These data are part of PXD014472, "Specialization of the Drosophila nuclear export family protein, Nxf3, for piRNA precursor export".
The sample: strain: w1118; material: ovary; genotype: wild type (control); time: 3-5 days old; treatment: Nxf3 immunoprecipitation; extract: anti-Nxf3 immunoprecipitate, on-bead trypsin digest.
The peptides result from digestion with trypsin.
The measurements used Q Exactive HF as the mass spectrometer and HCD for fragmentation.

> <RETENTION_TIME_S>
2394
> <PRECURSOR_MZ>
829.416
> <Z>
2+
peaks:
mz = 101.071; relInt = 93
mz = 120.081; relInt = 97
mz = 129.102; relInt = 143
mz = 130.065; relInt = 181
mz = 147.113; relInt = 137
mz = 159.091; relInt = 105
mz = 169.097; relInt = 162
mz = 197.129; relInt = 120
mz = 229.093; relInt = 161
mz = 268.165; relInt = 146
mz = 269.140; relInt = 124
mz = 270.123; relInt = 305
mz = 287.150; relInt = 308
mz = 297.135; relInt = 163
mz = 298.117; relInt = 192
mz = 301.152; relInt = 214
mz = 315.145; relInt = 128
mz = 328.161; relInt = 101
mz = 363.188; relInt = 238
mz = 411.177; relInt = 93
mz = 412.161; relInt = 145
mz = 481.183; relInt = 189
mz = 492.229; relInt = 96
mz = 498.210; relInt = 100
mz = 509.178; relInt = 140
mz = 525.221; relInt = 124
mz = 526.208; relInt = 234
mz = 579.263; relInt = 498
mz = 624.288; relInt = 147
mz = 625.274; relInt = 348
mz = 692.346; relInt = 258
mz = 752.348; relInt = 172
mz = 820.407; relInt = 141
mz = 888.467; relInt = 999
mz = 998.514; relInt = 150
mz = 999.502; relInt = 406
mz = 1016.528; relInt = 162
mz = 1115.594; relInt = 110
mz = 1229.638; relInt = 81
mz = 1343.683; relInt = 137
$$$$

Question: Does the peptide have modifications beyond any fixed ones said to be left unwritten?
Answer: No, none to report.

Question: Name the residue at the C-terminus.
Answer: It is lysine (K).

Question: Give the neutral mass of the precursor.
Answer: 1656.817 Da, found by subtracting 1.00728 from the m/z and multiplying the difference by 2.

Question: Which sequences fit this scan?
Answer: QWNNVQPVISESEK (99%)

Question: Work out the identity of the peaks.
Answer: y8 at 888.467 | y5 at 579.263 | y9-NH3 at 999.502 | b5-NH3 at 625.274 | a2 at 287.150 | y6 at 692.346 | y3 at 363.188 | b4-NH3 at 526.208 | b2-NH3 at 298.117 | b6-H2O at 752.348 | b2-H2O at 297.135 | y9 at 1016.528 | internal-NN at 229.093 | y9-H2O at 998.514 | b5-H2O at 624.288 | b3-NH3 at 412.161 | y1-H2O at 129.102 | p-H2O++ at 820.407 | y1 at 147.113 | y12 at 1343.683 | b2 at 315.145 | b4-H2O at 525.221 | internal-PV at 197.129 | y10 at 1115.594 | imm. W at 159.091 | internal-NNV at 328.161 | y4 at 492.229 | b3-H2O at 411.177 | a1 at 101.071 | y11 at 1229.638